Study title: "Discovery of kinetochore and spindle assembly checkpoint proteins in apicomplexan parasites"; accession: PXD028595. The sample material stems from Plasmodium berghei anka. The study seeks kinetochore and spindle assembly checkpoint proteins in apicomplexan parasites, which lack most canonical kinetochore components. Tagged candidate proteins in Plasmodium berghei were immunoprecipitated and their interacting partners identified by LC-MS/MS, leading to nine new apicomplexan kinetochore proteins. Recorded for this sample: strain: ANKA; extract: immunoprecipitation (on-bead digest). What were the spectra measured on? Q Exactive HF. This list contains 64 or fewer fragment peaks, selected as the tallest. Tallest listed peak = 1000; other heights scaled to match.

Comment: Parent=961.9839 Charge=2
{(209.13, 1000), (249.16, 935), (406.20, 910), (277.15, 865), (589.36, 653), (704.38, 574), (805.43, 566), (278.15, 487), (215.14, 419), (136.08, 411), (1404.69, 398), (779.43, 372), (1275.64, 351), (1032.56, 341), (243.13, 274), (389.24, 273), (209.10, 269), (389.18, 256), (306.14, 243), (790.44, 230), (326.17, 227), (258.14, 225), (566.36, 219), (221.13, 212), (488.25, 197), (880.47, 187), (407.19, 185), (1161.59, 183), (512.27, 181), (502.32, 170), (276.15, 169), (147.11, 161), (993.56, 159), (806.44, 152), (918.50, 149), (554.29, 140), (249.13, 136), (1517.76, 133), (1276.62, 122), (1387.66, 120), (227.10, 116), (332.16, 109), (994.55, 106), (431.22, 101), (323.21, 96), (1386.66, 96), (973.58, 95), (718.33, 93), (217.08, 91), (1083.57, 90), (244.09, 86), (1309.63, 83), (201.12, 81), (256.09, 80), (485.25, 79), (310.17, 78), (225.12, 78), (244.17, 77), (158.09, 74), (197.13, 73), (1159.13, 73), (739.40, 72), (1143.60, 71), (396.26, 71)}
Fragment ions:
249.16  a2
406.20  b3
277.15  b2
589.36  y5
704.38  y6
805.43  y7
215.14  int(LT)
136.08  immonium Y
1404.69  y12
1275.64  y11
1032.56  y9
243.13  int(LE)
389.24  y3
258.14  y2-H2O
407.19  b3 isotope
1161.59  y10
502.32  y4
276.15  y2
147.11  y1
806.44  y7 isotope
918.50  y8
1517.76  y13
1387.66  y12-NH3
1386.66  y12-H2O
217.08  int(TN[Deamidated])
244.09  int(EN)
201.12  int(SI)
485.25  int(LEIE)
225.12  int(LE-H2O)
197.13  int(LT-H2O)
1143.60  y10-H2O
Top candidate: YLEIENENLTN[Deamidated]SIIEK (prob. 0.99)
Formula: C84H135N19O32
Monoisotopic mass: 1921.9521 Da
Explained intensity: 61%
Observed mass: 1921.953 Da